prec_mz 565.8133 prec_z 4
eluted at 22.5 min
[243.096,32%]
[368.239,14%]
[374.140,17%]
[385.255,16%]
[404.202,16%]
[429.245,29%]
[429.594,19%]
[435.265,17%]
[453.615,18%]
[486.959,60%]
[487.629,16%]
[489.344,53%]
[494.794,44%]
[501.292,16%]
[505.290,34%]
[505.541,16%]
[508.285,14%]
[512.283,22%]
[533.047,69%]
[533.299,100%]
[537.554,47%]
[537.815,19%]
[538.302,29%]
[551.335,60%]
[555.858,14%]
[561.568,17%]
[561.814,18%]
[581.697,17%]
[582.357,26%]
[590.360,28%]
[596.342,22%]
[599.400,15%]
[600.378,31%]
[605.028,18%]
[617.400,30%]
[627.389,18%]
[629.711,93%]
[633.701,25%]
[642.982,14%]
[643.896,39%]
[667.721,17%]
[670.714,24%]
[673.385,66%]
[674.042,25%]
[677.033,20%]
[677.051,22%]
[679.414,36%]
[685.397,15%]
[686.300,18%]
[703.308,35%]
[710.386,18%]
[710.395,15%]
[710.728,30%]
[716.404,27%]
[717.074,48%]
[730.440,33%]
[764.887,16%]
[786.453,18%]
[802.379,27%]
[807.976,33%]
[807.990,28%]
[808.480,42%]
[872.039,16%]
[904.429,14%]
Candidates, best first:
#1 (ac)-AEMGSKGVTAGKIASNVQKKLT | 0.99
Elemental formula: C96H170N28O32S; Share of listed intensity explained: 50%; Cleavages seen: 13 of 21; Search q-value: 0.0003; Observed mass: 2259.224 Da; Stretches of unproven order: G4-S5, G11-K12, A14-V17, K19-T22
Peak annotations:
y4 489.344
y5 +Q 617.400
y9^2+ 494.794
y10^2+ +I 551.335
y12^2+ +GK 643.896
y12^3+ 429.594
y13^2+ +A 679.414
y14^3+ +T 486.959
y16^2+ +GV 807.976
y17^2+ +K 872.039
y17^3+ 581.697
y19^3+ +GS 629.711
y20^3+ +M 673.385
y20^4+ 505.290
y21^3+ +E 716.404
y21^4+ 537.554
b2 +(ac)-AE 243.096
b3 +M 374.140
b7 703.308
b8 +V 802.379
y5-NH3 600.378
parent-NH3^4+ 561.568
int. QKK 385.255
y20^4+ isotope 505.541
parent-NH3^4+ isotope 561.814
y16^2+ isotope 808.480

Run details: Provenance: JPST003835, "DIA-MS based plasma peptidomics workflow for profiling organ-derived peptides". Sample from Mus musculus. Sample details: material: muscle; extract: endogenous peptide extract. The analysis was done without digesting the sample with a protease. Spectra from timsTOF HT.